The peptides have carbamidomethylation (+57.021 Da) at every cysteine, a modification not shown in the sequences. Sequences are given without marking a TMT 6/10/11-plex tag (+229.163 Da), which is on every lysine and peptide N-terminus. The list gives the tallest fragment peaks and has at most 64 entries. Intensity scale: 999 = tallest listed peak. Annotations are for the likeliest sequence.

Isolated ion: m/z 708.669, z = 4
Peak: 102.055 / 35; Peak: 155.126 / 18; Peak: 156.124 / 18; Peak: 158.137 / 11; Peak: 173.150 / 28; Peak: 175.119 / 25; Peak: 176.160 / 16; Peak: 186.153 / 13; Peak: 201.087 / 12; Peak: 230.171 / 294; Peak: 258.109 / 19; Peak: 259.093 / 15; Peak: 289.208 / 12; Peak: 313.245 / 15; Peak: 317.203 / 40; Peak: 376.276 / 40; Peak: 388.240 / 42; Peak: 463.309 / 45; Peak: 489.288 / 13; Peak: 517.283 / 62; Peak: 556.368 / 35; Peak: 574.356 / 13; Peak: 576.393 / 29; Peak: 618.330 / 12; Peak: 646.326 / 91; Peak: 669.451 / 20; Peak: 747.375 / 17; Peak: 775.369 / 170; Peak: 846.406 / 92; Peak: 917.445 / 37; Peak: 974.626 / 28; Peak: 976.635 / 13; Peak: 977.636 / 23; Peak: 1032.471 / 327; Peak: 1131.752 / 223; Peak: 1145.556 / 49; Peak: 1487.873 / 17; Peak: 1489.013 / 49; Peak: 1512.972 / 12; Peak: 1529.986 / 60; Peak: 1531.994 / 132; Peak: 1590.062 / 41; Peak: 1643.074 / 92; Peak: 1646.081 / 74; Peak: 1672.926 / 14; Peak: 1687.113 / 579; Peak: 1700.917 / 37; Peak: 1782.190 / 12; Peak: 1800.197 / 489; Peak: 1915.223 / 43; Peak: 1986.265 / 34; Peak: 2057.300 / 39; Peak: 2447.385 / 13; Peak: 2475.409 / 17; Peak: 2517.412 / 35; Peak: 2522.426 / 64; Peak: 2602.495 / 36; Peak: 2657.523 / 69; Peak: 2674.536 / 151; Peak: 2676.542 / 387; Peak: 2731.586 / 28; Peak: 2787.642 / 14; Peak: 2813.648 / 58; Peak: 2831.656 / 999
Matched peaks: imm(E) = 102.055, internal AE = 201.087, whole tag = 230.171, internal AAD = 258.109, internal EE = 259.093, a1 = 289.208, b1 = 317.203, y1 = 376.276, b2 = 388.240, y2 = 463.309, a3 = 489.288, b3 = 517.283, internal PTK = 556.368, y3 = 576.393, a4 = 618.330, b4 = 646.326, internal LPTK = 669.451, a5 = 747.375, b5 = 775.369, b6 = 846.406, b7 = 917.445, b8 = 1032.471, y6 = 1131.752, b9 = 1145.556, y7 = 1489.013, y8 = 1590.062, a12 = 1672.926, y9 = 1687.113, b12 = 1700.917, y10-H2O = 1782.190, y10 = 1800.197, y11 = 1915.223, y12 = 1986.265, y13 = 2057.300, p = 2831.656
Likeliest peptide: SAEEEAADLPTKPTKISK
P(correct): 99%
Alternative assignments: nothing close
Modified residues: only the fixed ones
Elemental formula: C114[13C]16H219N25[15N]4O39
Theoretical neutral mass: 2830.6463 Da
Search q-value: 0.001
Source protein: PEST proteolytic signal-containing nuclear protein (PCNP, Q8WW12)

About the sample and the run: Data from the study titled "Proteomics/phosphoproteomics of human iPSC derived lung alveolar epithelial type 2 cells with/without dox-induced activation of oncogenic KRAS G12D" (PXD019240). Species sampled: Homo sapiens. Sample conditions: strain: iPSC line with NKX2-1 GFP and SFTPC tdTomato reporters; material: iPSC-derived alveolar epithelial type 2 cells; genotype: doxycycline-inducible KRAS G12D in AAVS1; extract: whole proteome; tmt mix: doxycycline vs vehicle. The digesting enzyme was trypsin. Instrument of acquisition: Q Exactive HF-X. Multiply charged fragments may be listed at their singly charged m/z, since the data were charge-deconvoluted.